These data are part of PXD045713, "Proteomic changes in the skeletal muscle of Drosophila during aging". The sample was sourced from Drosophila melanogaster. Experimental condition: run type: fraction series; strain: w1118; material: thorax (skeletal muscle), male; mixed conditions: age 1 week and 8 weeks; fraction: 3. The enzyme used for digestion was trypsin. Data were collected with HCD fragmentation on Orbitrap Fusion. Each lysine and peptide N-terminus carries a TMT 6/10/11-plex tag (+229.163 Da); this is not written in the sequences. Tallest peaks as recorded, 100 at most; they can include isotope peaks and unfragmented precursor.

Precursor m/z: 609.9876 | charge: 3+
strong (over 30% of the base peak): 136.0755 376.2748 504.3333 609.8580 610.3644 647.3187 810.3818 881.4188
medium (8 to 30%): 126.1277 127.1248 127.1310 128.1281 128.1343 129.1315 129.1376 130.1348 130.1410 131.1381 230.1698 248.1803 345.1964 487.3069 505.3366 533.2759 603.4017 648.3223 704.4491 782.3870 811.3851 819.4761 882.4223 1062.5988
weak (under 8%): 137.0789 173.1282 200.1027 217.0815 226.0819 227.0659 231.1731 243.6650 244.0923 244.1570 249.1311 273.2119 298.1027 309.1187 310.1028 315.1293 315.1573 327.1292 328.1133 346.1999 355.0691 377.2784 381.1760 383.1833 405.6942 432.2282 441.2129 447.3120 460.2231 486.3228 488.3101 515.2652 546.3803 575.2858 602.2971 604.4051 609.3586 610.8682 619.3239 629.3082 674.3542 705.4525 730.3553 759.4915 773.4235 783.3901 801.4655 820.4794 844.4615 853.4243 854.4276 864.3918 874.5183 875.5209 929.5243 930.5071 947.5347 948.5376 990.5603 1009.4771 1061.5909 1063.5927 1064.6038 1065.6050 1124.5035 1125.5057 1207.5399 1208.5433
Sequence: DSTNYAQDTVQK
ID confidence: 99%
Competing matches: none found
Modified residues: only the fixed ones | Elemental formula: C72[13C]8H128N18[15N]2O28 | Error: -0.3 ppm | Matched intensity: 74% | Backbone bonds with an ion: 11 of 11 | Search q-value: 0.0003 | Source protein: Protein Obscurin (Obsc, A8DYP0) | Protein's organism: Drosophila melanogaster | Neutral mass: 1826.941 Da | Residues the ladder does not order: none
Annotated peaks: reporter 126.1277 | reporter 127.1248 | reporter 127.1310 | reporter 128.1281 | reporter 128.1343 | reporter 129.1315 | reporter 129.1376 | reporter 130.1348 | reporter 130.1410 | reporter 131.1381 | Imm-Y 136.0755 | Imm-Y 13C 137.0789 | int AQ 200.1027 | int DT 217.0815 | cleaved tag 230.1698 | cleaved tag 13C 231.1731 | int QD 244.0923 | y2-NH3(2+) 244.1570 | int AQD 315.1293 | b1 345.1964 | b1 13C 346.1999 | y1 376.2748 | y1 13C 377.2784 | b2 432.2282 | y2-H2O 486.3228 | y2-NH3 487.3069 | y2-NH3 13C 488.3101 | y2 504.3333 | y2 13C 505.3366 | b3-H2O 515.2652 | b3 533.2759 | y3 603.4017 | y3 13C 604.4051 | a4 619.3239 | b4-H2O 629.3082 | b4 647.3187 | b4 13C 648.3223 | y4 704.4491 | y4 13C 705.4525 | a5 782.3870 | a5 13C 783.3901 | y5-H2O 801.4655 | b5 810.3818 | b5 13C 811.3851 | y5 819.4761 | y5 13C 820.4794 | a6 853.4243 | a6 13C 854.4276 | b6-NH3 864.3918 | b6 881.4188 | b6 13C 882.4223 | y6-H2O 929.5243 | y6-NH3 930.5071 | y6 947.5347 | y6 13C 948.5376 | b7 1009.4771 | b8 1124.5035 | b8 13C 1125.5057 | b9-H2O 1207.5399 | b9-H2O 13C 1208.5433
Probably co-isolated: DDAAQLK [z=2] - b2 460.2231 | b4 602.2971 | b5 730.3553 | y5 759.4915 | y6 874.5183